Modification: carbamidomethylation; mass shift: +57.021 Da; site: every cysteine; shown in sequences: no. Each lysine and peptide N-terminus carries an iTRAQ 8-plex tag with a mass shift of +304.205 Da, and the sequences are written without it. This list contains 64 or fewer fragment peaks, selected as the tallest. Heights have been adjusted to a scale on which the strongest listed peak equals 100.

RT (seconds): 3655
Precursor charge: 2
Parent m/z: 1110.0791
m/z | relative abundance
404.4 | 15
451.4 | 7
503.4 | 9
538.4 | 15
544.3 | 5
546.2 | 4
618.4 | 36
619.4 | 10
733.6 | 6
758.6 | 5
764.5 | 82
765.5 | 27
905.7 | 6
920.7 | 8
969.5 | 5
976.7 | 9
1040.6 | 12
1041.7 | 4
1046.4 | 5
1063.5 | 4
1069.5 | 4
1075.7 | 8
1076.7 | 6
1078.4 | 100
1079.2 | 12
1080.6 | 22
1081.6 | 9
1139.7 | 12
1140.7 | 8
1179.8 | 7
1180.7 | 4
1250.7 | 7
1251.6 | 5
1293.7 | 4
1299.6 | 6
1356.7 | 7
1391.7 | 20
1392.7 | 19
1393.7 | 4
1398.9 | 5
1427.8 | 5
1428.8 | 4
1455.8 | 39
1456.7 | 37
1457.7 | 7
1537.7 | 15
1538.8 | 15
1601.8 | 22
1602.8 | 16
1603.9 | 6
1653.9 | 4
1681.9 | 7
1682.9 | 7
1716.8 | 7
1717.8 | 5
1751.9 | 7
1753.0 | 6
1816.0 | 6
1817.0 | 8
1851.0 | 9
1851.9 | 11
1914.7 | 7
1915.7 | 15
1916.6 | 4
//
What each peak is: 451.4 y1; 538.4 y2; 764.5 y4; 920.7 y6; 1080.6 y7; 1179.8 y8; 1250.7 y9; 1601.8 y12; 1716.8 y13; 1816.0 y14; 404.4 b1; 503.4 b2; 618.4 b3; 969.5 b6; 1040.6 b7; 1139.7 b8; 1299.6 b9; 1356.7 b10; 1455.8 b11; 1681.9 b13; 1063.5 y7-NH3; 1427.8 a11; 1653.9 a13; 619.4 b3 iso1; 765.5 y4 iso1; 1041.7 b7 iso1; 1081.6 y7 iso1; 1140.7 b8 iso1; 1180.7 y8 iso1; 1251.6 y9 iso1; 1456.7 b11 iso1; 1602.8 y12 iso1; 1682.9 b13 iso1; 1717.8 y13 iso1; 1817.0 y14 iso1
Top candidate: VVDGM[Oxidation]FAVCGVPESK
Probability: 0.99
PTMs: oxidation on M5 | Elemental formula: C83[13C]14H159N23[15N]2O29S2 | Calculated mass: 2218.1587 Da | Precursor mass error: -6.8 ppm | Matched intensity: 60% | Bonds covered: 11 of 14 | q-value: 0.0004 | Measured neutral mass: 2218.144 Da | Order not shown by the fragments: G4-F6, P12-E13

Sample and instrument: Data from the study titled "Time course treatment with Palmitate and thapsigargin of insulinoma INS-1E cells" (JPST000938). This sample is of Rattus rattus origin. Sample details: material: INS-1E insulinoma cells; strain: INS-1E. The peptides result from digestion with trypsin. The measurements used LTQ Orbitrap Velos as the mass spectrometer and CID for fragmentation. Fragment m/z values are accurate only to about 0.5.